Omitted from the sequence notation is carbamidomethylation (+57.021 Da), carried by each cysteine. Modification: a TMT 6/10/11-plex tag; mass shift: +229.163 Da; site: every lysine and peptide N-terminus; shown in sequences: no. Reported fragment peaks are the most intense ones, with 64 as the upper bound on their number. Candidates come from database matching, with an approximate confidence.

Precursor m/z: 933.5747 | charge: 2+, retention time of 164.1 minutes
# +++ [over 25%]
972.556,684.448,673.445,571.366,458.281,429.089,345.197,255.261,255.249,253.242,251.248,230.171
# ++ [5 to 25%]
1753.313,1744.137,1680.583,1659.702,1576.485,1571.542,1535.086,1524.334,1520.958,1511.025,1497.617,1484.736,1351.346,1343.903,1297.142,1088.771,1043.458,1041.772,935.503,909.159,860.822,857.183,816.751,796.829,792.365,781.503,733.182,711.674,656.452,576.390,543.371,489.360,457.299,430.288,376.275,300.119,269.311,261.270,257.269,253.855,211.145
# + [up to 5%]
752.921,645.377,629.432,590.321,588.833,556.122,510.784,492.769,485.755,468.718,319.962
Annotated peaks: 376.275 = y1 +K; 489.360 = y2 +L; 576.390 = y3 +S; 673.445 = y4 +P; 972.556 = y7 +PSD; 345.197 = b1 +D; 458.281 = b2 +L; 571.366 = b3 +L; 684.448 = b4 +L; 781.503 = b5 +P; 430.288 = a2; 543.371 = a3; 656.452 = a4; 211.145 = int. LP; 300.119 = int. PSD; 230.171 = whole tag
Sequence: DLLLPIPSDPSLK
Match confidence: confident, 99%
Next best: nothing close
Elemental formula: C81[13C]8H150N16[15N]2O24
Calculated monoisotopic mass: 1865.1279 Da
Bonds covered: 10 of 12
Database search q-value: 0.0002

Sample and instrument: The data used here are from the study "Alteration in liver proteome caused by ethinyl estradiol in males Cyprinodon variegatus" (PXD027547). The specimen is from Cyprinodon variegatus. Conditions of this sample: run type: fraction series; material: liver; sex: male; TMT mix: 5 ethinyl estradiol 100 ng/L pools and 5 solvent control (DMSO) pools; time: 7 days exposure. Digestion protease: trypsin. MS used: LTQ Orbitrap Elite.